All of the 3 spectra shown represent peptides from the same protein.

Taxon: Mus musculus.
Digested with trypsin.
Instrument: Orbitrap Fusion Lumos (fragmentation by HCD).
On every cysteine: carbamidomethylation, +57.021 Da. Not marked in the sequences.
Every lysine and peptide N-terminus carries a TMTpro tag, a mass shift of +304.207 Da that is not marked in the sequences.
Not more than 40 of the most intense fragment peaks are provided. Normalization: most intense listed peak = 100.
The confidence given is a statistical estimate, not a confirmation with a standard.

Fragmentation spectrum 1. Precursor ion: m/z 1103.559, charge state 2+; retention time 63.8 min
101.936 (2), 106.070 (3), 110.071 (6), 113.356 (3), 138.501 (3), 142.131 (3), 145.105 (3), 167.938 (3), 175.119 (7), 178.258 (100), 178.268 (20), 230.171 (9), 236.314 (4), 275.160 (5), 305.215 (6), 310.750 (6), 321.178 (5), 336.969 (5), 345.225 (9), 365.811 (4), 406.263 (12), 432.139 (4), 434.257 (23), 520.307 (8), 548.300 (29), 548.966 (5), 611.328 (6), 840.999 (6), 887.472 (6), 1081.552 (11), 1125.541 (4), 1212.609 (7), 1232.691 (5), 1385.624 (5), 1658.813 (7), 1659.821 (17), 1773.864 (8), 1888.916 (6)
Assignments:
110.07: imm. H
175.12: y1+
305.22: cleaved tag
345.23: y3+
406.26: a1+
434.26: b1+
520.31: a2+
548.30: b2+
611.33: y5+
887.47: y7+
1081.55: y9+
1212.61: y10+
1658.81: y14+
Peptide candidates:
1. ENPTTFMGHYLHEVAR [0.99]

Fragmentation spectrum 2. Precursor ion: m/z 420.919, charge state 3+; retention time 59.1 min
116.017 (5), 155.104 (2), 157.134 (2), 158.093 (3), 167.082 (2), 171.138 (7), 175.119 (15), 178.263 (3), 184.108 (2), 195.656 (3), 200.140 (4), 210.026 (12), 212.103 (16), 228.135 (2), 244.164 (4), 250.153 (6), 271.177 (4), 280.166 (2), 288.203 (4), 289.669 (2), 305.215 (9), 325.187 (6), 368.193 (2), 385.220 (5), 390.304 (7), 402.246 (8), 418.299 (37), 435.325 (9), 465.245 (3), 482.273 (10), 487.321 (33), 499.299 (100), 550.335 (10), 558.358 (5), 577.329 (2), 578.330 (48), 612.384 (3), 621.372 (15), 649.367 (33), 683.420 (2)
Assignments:
158.09: y1-NH3+
175.12: y1+
184.11: internal PN-CO
200.14: internal NL-CO
212.10: internal PN
228.14: internal NL
250.15: y4++
271.18: y2-NH3+
288.20: y2+
305.22: cleaved tag
325.19: internal IPN
385.22: y3-NH3+
390.30: a1+
402.25: y3+
418.30: b1+
482.27: y4-NH3+
499.30: y4+
550.34: a2+
578.33: b2+
612.38: y5+
621.37: a3+
649.37: b3+
683.42: y6+
Peptide candidates:
1. LCAIPNLR [0.99]

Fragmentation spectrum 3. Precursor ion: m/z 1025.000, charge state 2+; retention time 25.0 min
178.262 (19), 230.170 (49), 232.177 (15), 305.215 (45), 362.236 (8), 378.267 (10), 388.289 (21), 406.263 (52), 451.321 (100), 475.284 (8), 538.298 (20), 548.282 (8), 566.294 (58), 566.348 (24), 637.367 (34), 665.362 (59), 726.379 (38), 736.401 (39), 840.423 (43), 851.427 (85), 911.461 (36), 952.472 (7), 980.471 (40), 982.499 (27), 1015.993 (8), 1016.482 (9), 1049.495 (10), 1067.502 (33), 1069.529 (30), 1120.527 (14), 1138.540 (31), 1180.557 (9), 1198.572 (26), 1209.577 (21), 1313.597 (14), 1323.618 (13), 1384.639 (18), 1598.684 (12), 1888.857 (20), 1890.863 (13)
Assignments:
305.22: cleaved tag
378.27: a1+
406.26: b1+
451.32: y1+
538.30: a2+
548.28: b2-H2O+
566.29: b2+
566.35: y2+
637.37: a3+
665.36: b3+
726.38: y3+
736.40: b4+
840.42: y4+
851.43: b5+
911.46: y5+
952.47: a6+
980.47: b6+
982.50: y6+
1015.99: parent-H2O++
1016.48: parent-NH3++
1049.50: b7-H2O+
1067.50: b7+
1069.53: y7+
1120.53: b8-H2O+
1138.54: b8+
1180.56: y8-H2O+
1198.57: y8+
1209.58: b9+
1313.60: y9+
1323.62: b10+
1384.64: y10+
1598.68: b12+
Peptide candidates:
1. TCVADESAANCDK [0.99]

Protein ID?
Albumin (Alb, P07724).

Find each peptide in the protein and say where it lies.
TCVADESAANCDK (76-88), LCAIPNLR (98-105), ENPTTFMGHYLHEVAR (153-168).

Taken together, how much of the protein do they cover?
Sequence coverage: 37/608 residues, 6%.